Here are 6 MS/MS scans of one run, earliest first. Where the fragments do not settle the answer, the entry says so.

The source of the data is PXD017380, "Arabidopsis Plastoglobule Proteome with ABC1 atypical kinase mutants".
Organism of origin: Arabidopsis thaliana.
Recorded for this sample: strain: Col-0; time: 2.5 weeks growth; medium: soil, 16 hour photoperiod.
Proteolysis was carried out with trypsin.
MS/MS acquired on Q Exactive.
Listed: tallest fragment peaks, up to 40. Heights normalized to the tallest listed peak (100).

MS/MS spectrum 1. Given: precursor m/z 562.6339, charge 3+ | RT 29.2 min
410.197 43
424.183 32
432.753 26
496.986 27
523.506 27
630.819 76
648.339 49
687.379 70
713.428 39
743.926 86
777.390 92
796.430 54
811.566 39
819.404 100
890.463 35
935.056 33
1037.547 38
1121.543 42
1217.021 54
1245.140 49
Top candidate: VKPSSPAELESLM(+15.99)GPK - toss-up, 55%
Neutral mass: 1684.880 Da
Labelled peaks:
410.197 43 unknown
424.183 32 unknown
432.753 26 unknown
496.986 27 unknown
523.506 27 unknown
630.819 76 unknown
648.339 49 y6+
687.379 70 unknown
713.428 39 unknown
743.926 86 unknown
777.390 92 y7+
796.430 54 b8+
811.566 39 unknown
819.404 100 unknown
890.463 35 y8+
935.056 33 unknown
1037.547 38 unknown
1121.543 42 unknown
1217.021 54 unknown
1245.140 49 unknown

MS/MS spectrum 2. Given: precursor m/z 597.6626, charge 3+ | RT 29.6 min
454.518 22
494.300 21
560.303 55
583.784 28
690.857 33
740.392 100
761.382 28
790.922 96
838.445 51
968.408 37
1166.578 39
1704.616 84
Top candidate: IPTVTIEQAQK(+57.02)NYTK - long shot, 30%
Neutral mass: 1789.966 Da
Labelled peaks:
454.518 22 unknown
494.300 21 b5-H2O+
560.303 55 unknown
583.784 28 y9++
690.857 33 y11++
740.392 100 y12++
761.382 28 unknown
790.922 96 y13++
838.445 51 y6+
968.408 37 unknown
1166.578 39 y9+
1704.616 84 unknown

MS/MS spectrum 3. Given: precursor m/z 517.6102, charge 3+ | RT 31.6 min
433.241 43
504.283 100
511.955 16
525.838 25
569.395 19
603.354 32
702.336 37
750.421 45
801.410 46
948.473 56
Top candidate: SKEEDLVFVAGATGK - very likely, 90%
Explained intensity: 86% | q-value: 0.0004 | Neutral mass: 1549.809 Da
Labelled peaks:
433.241 43 y5+
504.283 100 y6+
511.955 16 unknown
525.838 25 unknown
569.395 19 unknown
603.354 32 y7+
702.336 37 b6+
750.421 45 y8+
801.410 46 b7+
948.473 56 b8+

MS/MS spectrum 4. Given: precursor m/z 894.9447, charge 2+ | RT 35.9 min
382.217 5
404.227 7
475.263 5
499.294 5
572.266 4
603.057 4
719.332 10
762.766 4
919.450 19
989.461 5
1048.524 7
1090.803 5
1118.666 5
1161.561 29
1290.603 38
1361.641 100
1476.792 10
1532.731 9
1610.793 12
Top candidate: VSAGLAENQSLS(+27.99)EAWAK - long shot, 35%
Neutral mass: 1787.875 Da
Labelled peaks:
382.217 5 unknown
404.227 7 y3+
475.263 5 y4+
499.294 5 b6+
572.266 4 y10-H2O++
603.057 4 unknown
719.332 10 y6+
762.766 4 unknown
919.450 19 y8+
989.461 5 unknown
1048.524 7 unknown
1090.803 5 unknown
1118.666 5 unknown
1161.561 29 y10+
1290.603 38 y11+
1361.641 100 y12+
1476.792 10 unknown
1532.731 9 unknown
1610.793 12 unknown

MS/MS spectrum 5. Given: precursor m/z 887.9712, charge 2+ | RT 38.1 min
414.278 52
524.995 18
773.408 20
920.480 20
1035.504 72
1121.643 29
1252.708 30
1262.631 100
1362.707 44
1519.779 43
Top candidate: ALAGTVNIDFETEPIGK - very likely, 90%
Explained intensity: 72% | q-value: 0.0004 | Neutral mass: 1773.928 Da
Labelled peaks:
414.278 52 y4+
524.995 18 unknown
773.408 20 y7+
920.480 20 y8+
1035.504 72 y9+
1121.643 29 unknown
1252.708 30 unknown
1262.631 100 y11+
1362.707 44 unknown
1519.779 43 y14+

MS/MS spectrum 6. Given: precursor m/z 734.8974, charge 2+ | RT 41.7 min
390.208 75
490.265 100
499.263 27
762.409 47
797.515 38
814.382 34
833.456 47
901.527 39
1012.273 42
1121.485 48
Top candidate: LFEVFASGKPVQF - likely, 80%
Neutral mass: 1467.780 Da
Labelled peaks:
390.208 75 b3+
490.265 100 y4+
499.263 27 unknown
762.409 47 y7+
797.515 38 unknown
814.382 34 unknown
833.456 47 y8+
901.527 39 unknown
1012.273 42 unknown
1121.485 48 unknown